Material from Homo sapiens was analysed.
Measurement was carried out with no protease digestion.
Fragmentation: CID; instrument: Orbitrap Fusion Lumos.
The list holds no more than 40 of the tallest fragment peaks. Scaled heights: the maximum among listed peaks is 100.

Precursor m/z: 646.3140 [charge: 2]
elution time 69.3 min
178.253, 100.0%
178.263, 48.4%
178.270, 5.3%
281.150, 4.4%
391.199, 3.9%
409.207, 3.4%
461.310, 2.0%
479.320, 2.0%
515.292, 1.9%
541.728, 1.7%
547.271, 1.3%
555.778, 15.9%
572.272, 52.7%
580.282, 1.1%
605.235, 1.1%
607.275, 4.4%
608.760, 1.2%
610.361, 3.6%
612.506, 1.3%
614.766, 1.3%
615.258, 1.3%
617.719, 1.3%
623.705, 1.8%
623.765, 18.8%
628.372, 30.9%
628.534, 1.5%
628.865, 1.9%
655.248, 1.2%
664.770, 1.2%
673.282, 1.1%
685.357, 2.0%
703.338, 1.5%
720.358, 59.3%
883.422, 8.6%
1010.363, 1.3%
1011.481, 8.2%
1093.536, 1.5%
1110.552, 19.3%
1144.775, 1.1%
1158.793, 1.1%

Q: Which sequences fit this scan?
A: EVSQYIYQVY
Estimated probability: 99%

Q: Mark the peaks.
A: 281.150 -> y2, 391.199 -> y3-H2O, 409.207 -> y3, 572.272 -> y4, 607.275 -> b5, 685.357 -> y5, 703.338 -> b6-NH3, 720.358 -> b6, 883.422 -> b7, 1011.481 -> b8, 1110.552 -> b9

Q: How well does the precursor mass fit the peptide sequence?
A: The m/z calculates to 646.3139, so the error is +0.2 ppm.

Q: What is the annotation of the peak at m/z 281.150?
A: The ion observed at m/z 281.150 is y2. It represents the last 2 residues (VY), charge 1+.

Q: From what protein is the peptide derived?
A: AP-2 complex subunit beta (AP2B1, P63010), residues 922 to 931.

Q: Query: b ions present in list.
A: b5, b6, b7, b8 and b9.